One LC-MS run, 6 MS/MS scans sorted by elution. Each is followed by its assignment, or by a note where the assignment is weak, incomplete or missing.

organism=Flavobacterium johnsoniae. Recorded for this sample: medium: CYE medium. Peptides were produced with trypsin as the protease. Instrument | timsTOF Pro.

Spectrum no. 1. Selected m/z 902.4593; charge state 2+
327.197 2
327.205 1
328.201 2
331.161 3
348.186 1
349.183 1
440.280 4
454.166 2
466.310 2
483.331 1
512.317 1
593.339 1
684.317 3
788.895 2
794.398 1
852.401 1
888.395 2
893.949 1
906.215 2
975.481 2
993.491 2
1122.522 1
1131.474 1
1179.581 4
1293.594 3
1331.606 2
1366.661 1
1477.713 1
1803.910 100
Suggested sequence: LNVIANGEDTSVN(deam)KNSK
Est. probability: 0.75
Not ruled out: LNVIANGEDTSVNKN(deam)SK [0.05]
Assignments for the leading candidate: y3 348.186, y9 993.491, y10 1122.522, y12 1293.594, y14 1477.713, y15++ 788.895, b3 327.205, b4 440.280, y3-NH3 331.161, y9-H2O 975.481, b8-NH3 794.398, precursor-NH3++ 893.949, precursor 1803.910

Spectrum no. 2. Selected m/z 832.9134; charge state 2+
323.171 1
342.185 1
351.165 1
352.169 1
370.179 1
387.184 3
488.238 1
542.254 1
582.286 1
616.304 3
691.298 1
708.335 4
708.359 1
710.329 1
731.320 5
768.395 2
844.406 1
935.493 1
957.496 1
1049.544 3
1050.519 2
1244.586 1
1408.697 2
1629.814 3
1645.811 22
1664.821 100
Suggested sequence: Q(deam)KETQDLLNSC(cam)TVK
Est. probability: 0.90
Not ruled out: none found
Mods: deamidation on Q1 and carbamidomethylation on C11
Chemical formula: C68H117N19O27S
Monoisotopic mass: 1663.8087 Da
Assignments: y6 708.335, y9 1049.544, y13++ 768.395, b3 387.184, b4 488.238, b5 616.304, b6 731.320, b7 844.406, b8 957.496, b12++ 710.329, y6-NH3 691.298, precursor 1664.821

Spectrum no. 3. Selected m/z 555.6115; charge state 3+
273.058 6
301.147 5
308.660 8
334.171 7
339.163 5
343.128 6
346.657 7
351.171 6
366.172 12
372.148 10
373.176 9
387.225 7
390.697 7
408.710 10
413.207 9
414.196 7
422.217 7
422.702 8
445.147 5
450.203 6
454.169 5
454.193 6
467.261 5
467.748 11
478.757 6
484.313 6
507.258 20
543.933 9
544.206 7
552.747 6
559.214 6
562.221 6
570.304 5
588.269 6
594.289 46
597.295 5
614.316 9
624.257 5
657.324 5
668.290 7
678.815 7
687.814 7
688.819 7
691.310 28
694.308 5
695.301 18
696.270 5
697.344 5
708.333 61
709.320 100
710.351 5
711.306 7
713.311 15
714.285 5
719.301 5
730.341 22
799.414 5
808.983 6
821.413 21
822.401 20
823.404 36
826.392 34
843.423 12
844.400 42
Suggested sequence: QKETQDLLN(deam)SC(cam)TVK
Est. probability: 0.30
Not ruled out: QKETQ(deam)DLLNSC(cam)TVK [0.25]; Q(deam)KETQDLLNSC(cam)TVK [0.20]; QKETQDLLNSC(cam)TVK via the M+1 peak [0.10]
Assignments for the leading candidate: y4 507.258, y5 594.289, y6 709.320, y7 822.401, b6 730.341, b7 843.423, b7++ 422.217, b8++ 478.757, y6-H2O 691.310, b5-H2O 597.295, b6-NH3 713.311, b7-NH3 826.392, b7-H2O++ 413.207

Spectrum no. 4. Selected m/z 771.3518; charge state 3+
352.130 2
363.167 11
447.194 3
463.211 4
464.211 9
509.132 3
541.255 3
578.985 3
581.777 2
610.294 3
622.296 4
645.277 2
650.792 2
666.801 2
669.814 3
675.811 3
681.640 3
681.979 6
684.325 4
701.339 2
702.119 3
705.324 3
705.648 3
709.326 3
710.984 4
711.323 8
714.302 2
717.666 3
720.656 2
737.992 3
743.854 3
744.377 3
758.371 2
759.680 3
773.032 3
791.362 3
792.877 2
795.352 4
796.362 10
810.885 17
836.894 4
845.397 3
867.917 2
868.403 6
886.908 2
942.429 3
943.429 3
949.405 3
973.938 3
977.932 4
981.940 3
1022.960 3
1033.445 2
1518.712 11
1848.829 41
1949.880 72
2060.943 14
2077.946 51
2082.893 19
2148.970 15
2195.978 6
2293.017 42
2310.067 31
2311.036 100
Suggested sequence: unidentified

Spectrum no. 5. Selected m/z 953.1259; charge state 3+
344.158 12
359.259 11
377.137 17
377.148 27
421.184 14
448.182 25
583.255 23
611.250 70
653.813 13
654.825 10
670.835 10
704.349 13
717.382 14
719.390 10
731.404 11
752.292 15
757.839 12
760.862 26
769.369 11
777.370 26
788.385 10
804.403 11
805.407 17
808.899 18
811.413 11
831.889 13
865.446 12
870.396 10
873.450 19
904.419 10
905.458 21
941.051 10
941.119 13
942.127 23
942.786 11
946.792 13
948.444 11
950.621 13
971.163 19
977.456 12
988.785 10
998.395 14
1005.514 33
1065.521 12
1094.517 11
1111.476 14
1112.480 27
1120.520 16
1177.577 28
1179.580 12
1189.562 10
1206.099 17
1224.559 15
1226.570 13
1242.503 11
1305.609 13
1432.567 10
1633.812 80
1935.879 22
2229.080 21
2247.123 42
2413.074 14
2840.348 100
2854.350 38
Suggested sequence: FDNAYGTNDLILNTQGNTTSN(deam)NEVLK
Est. probability: 0.50
Not ruled out: FDNAYGTNDLILNTQGNTTSNN(deam)EVLK [0.45]
Assignments for the leading candidate: y6 717.382, y8 905.458, y11 1177.577, y14++ 760.862, y15 1633.812, y21 2247.123, b3 377.148, b4 448.182, b5 611.250, b9 998.395, b10 1111.476, b11 1224.559, y15-NH3++ 808.899, y16-NH3++ 865.446, b7-NH3 752.292, b18-NH3 1935.879, a5 583.255, int NTQ 344.158

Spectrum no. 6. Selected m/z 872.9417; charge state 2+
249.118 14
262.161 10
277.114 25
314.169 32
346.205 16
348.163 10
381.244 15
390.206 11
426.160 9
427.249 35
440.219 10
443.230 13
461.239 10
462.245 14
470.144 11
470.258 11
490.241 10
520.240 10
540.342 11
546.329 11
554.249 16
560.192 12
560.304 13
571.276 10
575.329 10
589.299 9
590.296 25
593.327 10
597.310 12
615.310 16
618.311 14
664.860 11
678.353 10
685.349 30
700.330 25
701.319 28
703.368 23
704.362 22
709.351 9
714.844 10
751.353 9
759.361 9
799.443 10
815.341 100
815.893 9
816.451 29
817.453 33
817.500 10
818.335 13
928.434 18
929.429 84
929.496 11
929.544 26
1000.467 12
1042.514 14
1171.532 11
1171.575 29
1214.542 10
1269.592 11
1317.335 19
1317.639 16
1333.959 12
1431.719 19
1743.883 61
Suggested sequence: ALELFELIDEN(-nh3)EAAGK
Est. probability: 0.55
Not ruled out: none found
Assignments: y4 346.205, y7 701.319, y9 929.429, y10 1042.514, y11 1171.532, y13 1431.719, b3 314.169, b4 427.249, b6 703.368, b7 816.451, b8 929.544, y6-H2O 554.249, b6-H2O 685.349, int ELF 390.206